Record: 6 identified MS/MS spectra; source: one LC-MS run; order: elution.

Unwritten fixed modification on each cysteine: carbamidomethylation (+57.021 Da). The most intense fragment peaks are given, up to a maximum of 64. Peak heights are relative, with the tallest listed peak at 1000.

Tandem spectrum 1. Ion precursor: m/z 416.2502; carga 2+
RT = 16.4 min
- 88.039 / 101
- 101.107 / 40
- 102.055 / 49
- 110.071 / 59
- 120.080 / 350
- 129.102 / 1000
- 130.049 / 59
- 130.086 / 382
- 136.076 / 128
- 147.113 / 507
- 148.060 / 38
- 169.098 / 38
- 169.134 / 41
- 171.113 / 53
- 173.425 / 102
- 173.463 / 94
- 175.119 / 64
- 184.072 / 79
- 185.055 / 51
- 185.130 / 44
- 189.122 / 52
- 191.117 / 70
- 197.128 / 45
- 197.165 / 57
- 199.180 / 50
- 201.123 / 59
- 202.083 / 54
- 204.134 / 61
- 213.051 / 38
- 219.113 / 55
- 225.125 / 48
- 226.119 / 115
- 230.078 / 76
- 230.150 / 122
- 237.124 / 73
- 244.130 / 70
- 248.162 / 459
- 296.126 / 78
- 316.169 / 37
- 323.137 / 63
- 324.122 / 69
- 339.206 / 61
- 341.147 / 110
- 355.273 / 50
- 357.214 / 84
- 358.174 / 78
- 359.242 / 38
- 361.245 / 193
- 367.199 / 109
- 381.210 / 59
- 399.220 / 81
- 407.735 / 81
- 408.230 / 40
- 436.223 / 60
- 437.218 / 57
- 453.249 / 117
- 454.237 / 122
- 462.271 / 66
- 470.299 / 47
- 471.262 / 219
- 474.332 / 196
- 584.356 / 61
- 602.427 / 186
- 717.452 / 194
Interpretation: NDKLITK
Chance of being right: 99%
Elemental formula: C36H66N10O12
Theoretical neutral mass: 830.4862 Da
Mass error: -0.4 ppm
Order not fixed by the main ion series: none
Assignments: {"88.039": "imm(D)", "101.107": "imm(K)", "129.102": "y1-H2O", "130.086": "y1-NH3", "147.113": "y1", "202.083": "a2", "213.051": "b2-NH3", "230.078": "b2", "230.150": "y2-H2O", "244.130": "DK internal", "248.162": "y2", "341.147": "b3-NH3", "355.273": "KLI internal", "357.214": "DKL internal", "358.174": "b3", "361.245": "y3", "407.735": "prec-NH3++", "453.249": "b4-H2O", "454.237": "b4-NH3", "470.299": "DKLI internal", "471.262": "b4", "474.332": "y4", "602.427": "y5", "717.452": "y6"}

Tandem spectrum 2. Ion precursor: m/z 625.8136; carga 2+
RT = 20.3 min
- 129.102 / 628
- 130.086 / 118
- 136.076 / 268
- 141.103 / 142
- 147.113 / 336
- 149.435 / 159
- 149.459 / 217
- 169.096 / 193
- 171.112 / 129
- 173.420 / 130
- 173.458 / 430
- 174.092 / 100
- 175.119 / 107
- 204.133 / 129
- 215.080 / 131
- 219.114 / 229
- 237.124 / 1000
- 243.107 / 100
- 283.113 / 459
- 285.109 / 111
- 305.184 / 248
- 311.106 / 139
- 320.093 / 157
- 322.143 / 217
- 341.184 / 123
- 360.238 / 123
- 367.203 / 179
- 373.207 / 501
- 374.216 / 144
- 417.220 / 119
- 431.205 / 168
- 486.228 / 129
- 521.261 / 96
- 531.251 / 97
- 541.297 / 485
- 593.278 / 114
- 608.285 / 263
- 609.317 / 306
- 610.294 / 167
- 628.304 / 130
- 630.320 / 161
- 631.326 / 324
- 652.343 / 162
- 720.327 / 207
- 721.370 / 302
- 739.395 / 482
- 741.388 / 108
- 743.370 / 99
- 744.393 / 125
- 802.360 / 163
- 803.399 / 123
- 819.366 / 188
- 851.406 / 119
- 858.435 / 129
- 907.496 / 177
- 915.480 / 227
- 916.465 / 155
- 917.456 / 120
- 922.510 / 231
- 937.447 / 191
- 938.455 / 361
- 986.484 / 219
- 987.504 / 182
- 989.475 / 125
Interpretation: TYGANITVM(+15.99)HK
Chance of being right: 99%
Elemental formula: C54H87N15O17S
Theoretical neutral mass: 1249.6125 Da
Mass error: +0.1 ppm
Order not fixed by the main ion series: T1-G3, T7-V8, M9-H10
Assignments: {"129.102": "y1-H2O", "130.086": "y1-NH3", "136.076": "imm(Y)", "147.113": "y1", "237.124": "a2", "243.107": "GAN internal", "322.143": "b3", "431.205": "y3", "631.326": "y5", "744.393": "y6", "803.399": "b8-NH3", "858.435": "y7", "922.510": "y9-CH4SO"}

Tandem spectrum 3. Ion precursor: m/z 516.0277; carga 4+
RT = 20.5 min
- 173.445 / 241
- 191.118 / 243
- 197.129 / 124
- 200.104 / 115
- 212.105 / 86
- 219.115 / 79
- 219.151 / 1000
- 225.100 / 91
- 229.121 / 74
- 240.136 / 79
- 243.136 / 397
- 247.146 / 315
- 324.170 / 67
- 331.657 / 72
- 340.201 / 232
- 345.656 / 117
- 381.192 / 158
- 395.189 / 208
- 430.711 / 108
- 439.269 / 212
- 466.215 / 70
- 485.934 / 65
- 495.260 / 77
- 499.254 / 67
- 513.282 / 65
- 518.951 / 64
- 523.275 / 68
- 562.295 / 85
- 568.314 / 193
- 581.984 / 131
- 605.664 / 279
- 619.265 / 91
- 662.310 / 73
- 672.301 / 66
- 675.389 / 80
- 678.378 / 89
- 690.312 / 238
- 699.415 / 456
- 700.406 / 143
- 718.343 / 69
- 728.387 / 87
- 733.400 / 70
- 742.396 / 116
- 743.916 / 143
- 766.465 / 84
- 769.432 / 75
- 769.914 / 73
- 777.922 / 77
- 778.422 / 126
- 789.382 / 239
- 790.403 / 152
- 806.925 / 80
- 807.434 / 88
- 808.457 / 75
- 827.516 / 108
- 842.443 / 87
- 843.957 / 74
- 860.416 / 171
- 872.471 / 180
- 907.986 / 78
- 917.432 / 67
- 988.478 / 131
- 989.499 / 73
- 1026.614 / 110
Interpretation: VFAGAEHSHVAQKPNKVEL
Chance of being right: 90%
Elemental formula: C92H145N27O27
Theoretical neutral mass: 2060.0803 Da
Mass error: +0.7 ppm
Order not fixed by the main ion series: V1-F2, A5-E6, S8-V10, A11-Q12, P14-L19
Assignments: {"200.104": "AGA internal", "219.151": "a2", "243.136": "y2-H2O", "247.146": "b2", "324.170": "SHV internal", "340.201": "KPN internal", "439.269": "PNKV internal", "568.314": "PNKVE internal", "581.984": "y16+++", "605.664": "y17+++", "675.389": "y12++", "699.415": "y6", "743.916": "y13++", "827.516": "y7", "842.443": "b16-H2O++", "843.957": "y15++", "872.471": "y16++", "907.986": "y17++", "1026.614": "y9"}

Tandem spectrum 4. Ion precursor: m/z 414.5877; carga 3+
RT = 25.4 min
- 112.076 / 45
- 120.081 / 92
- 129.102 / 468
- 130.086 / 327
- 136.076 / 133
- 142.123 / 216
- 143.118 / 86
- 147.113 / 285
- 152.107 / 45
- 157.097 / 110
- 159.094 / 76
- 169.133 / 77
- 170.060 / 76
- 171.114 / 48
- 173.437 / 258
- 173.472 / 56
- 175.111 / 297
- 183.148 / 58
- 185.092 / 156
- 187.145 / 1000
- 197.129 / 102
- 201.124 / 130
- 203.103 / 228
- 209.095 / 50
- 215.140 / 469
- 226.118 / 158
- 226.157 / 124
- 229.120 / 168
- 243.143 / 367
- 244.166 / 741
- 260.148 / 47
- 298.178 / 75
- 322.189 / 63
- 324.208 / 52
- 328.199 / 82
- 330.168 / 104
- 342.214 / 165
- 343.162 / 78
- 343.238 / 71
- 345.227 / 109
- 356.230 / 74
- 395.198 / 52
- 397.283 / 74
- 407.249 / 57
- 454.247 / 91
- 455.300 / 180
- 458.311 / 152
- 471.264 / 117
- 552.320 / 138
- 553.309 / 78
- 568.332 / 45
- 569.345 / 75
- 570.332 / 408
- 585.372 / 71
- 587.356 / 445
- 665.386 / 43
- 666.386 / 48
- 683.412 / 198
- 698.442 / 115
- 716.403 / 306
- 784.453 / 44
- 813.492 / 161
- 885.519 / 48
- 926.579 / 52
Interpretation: ITTLDLNKVPK
Chance of being right: 99%
Elemental formula: C56H100N14O17
Theoretical neutral mass: 1240.7391 Da
Mass error: +1.8 ppm
Order not fixed by the main ion series: I1-T2, D5-L6, N7-K8
Assignments: {"129.102": "y1-H2O", "130.086": "y1-NH3", "147.113": "y1", "187.145": "a2", "197.129": "b2-H2O", "215.140": "b2", "226.157": "y2-H2O", "244.166": "y2", "298.178": "b3-H2O", "330.168": "TLD internal", "342.214": "NKV internal", "343.162": "DLN internal", "343.238": "y3", "356.230": "LNK internal", "407.249": "y7++", "455.300": "LNKV internal", "585.372": "y5", "813.492": "y7", "926.579": "y8"}

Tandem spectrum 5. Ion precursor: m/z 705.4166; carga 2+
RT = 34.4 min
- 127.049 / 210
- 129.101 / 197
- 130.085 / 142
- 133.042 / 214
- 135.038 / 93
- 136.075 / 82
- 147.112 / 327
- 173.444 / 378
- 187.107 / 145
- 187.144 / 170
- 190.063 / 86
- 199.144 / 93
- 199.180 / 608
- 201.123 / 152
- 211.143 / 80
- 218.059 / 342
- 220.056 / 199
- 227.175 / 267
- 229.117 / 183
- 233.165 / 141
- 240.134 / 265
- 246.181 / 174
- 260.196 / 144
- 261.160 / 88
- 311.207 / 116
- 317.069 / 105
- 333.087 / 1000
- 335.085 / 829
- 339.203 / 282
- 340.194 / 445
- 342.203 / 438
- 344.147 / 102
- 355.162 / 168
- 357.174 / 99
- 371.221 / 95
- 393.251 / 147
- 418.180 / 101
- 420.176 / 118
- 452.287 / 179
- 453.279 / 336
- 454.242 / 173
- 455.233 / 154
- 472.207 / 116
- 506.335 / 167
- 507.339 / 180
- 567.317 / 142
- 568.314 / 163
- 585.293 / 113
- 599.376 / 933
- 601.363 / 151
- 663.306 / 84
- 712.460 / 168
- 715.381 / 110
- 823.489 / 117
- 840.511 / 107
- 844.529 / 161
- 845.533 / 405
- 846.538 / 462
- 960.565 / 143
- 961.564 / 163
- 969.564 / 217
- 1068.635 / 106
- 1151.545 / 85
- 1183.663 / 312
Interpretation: ILDVEQLPLEIK
Chance of being right: 99%
Elemental formula: C65H112N14O20
Theoretical neutral mass: 1408.8177 Da
Mass error: +0.6 ppm
Order not fixed by the main ion series: P8-E10
Assignments: {"129.101": "y1-H2O", "130.085": "y1-NH3", "147.112": "y1", "199.180": "a2", "227.175": "b2", "260.196": "y2", "339.203": "QLP internal", "342.203": "b3", "344.147": "DVE internal", "357.174": "VEQ internal", "452.287": "QLPL internal", "472.207": "DVEQ internal", "599.376": "y5", "712.460": "y6", "823.489": "y7-NH3", "840.511": "y7", "969.564": "y8", "1068.635": "y9", "1183.663": "y10"}

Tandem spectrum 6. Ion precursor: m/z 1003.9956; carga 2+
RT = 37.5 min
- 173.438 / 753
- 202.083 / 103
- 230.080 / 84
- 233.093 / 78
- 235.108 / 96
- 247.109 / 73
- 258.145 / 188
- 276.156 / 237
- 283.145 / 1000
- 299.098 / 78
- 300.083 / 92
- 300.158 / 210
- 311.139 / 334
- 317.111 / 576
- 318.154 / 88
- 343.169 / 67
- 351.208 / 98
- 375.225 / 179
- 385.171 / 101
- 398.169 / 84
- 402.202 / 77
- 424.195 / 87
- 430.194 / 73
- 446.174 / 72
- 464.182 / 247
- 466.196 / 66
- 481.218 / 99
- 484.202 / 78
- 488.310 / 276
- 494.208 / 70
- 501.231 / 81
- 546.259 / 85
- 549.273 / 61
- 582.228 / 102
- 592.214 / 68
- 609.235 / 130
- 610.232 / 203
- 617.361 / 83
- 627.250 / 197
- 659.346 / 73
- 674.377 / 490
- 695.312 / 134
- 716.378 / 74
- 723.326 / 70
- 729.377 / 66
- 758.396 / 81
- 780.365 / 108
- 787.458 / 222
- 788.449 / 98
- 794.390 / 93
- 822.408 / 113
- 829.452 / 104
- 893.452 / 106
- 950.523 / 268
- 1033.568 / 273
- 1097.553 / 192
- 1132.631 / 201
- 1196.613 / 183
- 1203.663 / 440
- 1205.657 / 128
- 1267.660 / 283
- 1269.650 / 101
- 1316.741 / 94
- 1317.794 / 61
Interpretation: YFSNDIAVM(+15.99)YLGELVEK
Chance of being right: 99%
Elemental formula: C92H139N19O29S
Theoretical neutral mass: 2005.9707 Da
Mass error: +3.0 ppm
Order not fixed by the main ion series: Y1-F2, N4-D5, E16-K17
Assignments: {"202.083": "SN internal", "235.108": "FS internal", "247.109": "VM(+15.99) internal", "258.145": "y2-H2O", "276.156": "y2", "283.145": "a2", "299.098": "SND-H2O internal", "300.158": "DIA internal", "311.139": "b2", "317.111": "SND internal", "375.225": "y3", "398.169": "b3", "430.194": "SNDI internal", "464.182": "FSND internal", "488.310": "y4", "494.208": "b4-H2O", "549.273": "y9++", "609.235": "b5-H2O", "617.361": "y5", "627.250": "b5", "674.377": "y6", "787.458": "y7", "950.523": "y8", "1097.553": "y9", "1132.631": "y10-CH4SO", "1196.613": "y10", "1203.663": "y11-CH4SO", "1267.660": "y11", "1316.741": "y12-CH4SO"}

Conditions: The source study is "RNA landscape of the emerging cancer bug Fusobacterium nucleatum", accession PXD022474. The sample was taken from Fusobacterium nucleatum subsp. nucleatum ATCC 23726. The proteins were cleaved with trypsin. These are HCD spectra acquired on Orbitrap Fusion.